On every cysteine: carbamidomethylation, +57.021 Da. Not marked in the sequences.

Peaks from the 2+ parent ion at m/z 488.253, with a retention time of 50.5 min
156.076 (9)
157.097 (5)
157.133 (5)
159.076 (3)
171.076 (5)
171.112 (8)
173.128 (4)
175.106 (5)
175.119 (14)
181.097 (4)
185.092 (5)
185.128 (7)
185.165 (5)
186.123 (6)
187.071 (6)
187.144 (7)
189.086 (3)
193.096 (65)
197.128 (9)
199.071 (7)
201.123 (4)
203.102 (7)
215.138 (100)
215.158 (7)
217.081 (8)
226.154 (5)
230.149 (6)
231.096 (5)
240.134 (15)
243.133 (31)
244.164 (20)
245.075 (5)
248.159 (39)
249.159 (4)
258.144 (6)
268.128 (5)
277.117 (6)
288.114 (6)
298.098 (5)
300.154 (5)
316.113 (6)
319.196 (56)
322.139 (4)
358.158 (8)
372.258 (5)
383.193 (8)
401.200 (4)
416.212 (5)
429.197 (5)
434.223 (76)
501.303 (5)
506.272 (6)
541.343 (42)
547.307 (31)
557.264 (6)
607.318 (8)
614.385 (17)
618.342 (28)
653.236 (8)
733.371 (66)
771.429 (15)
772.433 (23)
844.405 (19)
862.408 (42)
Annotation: y2 +TK at 248.159, y3 +A at 319.196, y4 +N[Deamidated] at 434.223, y5 +I at 547.307, y6 +A at 618.342, y7 +D at 733.371, y8 +E at 862.408, b2 +LE at 243.133, b3 +D at 358.158, b4 +A at 429.197, y2-H2O at 230.149, y4-H2O at 416.212, y8-H2O at 844.405, a2 at 215.138, a4 at 401.200, internal-AI-CO at 157.133, internal-DA-CO at 159.076, internal-AI at 185.128, internal-DA at 187.071, internal-ED-CO at 217.081, internal-ED at 245.075, internal-DAI at 300.154, internal-EDA at 316.113
Match: LEDAIN[Deamidated]ATK
Assignment confidence: toss-up
Could also be: IEDALN[Deamidated]ATK [toss-up]

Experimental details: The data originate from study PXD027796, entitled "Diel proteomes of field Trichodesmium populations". Recorded for this sample: organism: Trichodesmium; material: colonies of mixed morphology; setting: open ocean surface, subtropical Atlantic; extract: SDS protein extract, tryptic digest. The enzyme used for digestion was trypsin. The spectra were recorded on Q Exactive HF.